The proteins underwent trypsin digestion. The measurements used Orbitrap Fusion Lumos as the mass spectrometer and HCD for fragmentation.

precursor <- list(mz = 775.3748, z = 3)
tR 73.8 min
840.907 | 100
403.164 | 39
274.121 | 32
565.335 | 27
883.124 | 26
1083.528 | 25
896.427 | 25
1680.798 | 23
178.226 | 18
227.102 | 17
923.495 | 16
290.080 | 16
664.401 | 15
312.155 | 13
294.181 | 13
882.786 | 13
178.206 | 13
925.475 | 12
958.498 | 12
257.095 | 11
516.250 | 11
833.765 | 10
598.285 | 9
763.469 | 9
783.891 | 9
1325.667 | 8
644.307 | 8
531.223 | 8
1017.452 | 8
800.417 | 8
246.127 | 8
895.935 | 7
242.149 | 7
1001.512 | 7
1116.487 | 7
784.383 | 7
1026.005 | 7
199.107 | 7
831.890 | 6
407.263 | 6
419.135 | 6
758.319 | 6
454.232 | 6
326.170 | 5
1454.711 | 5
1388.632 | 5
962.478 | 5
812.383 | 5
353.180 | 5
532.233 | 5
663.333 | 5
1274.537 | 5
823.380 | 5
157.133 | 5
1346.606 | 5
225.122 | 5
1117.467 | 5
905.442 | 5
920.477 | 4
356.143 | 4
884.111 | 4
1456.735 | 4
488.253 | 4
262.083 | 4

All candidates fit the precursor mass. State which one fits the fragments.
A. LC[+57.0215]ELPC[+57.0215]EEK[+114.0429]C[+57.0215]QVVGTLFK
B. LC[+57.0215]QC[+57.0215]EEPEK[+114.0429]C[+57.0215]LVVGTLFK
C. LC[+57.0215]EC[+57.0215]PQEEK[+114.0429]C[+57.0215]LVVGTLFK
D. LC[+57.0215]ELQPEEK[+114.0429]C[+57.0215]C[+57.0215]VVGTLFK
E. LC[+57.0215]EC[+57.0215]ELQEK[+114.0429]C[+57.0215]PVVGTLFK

It is D, LC[+57.0215]ELQPEEK[+114.0429]C[+57.0215]C[+57.0215]VVGTLFK. Looking at matched b and y ions, we get 9 for A, 7 for B, 8 for C, 17 for D and 8 for E.

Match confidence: 99%
Labelled peaks: y2 (294.18); y3 (407.26); y5 (565.34); y6 (664.40); y7 (763.47); y8 (923.50); y9 (1083.53); y10 (1325.67); y10++ (663.33); y11 (1454.71); y13 (1680.80); y13++ (840.91); y16++ (1026.01); b2 (274.12); b3 (403.16); b4 (516.25); b5 (644.31); y13-H2O++ (831.89); y14-H2O++ (895.94); y14-NH3++ (896.43); a2 (246.13); a4 (488.25); int. PE-CO (199.11); int. PE (227.10); int. LQ (242.15); int. C[+57.0215]E-CO (262.08); int. C[+57.0215]E (290.08); int. PEE (356.14); int. C[+57.0215]ELQ (531.22); int. PEEK[+114.0429] (598.29)